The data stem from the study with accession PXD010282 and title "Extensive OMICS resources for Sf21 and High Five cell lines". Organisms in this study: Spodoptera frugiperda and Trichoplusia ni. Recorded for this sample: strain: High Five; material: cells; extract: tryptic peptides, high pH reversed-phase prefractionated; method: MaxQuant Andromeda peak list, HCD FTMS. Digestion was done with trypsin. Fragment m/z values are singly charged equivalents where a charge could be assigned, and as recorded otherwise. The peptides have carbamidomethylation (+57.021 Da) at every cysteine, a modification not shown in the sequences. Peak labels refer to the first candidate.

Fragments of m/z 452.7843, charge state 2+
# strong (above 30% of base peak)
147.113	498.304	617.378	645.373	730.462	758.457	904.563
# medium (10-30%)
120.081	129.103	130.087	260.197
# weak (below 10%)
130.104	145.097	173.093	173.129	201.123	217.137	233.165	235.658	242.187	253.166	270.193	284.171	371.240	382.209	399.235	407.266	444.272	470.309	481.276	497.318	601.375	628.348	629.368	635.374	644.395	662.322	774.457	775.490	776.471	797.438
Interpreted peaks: imm. F = 120.081, y1-H2O+ = 129.103, y1-NH3+ = 130.087, y1-H2O+ 13C = 130.104, y1+ = 147.113, y2-H2O+ = 242.187, b2-NH3+ = 253.166, y2+ = 260.197, b2+ = 270.193, a3+ = 371.240, b3-NH3+ = 382.209, b3+ = 399.235, y3+ = 407.266, p-NH3++ = 444.272, a4+ = 470.309, b4-NH3+ = 481.276, b4+ = 498.304, a5+ = 617.378, b5-NH3+ = 628.348, y5+ = 635.374, b5+ = 645.373, a6+ = 730.462, b6+ = 758.457, y6-NH3+ = 774.457, p+ = 904.563
Likeliest peptide: LREVFLK - high
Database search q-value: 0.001 | Precursor neutral mass: 903.554 Da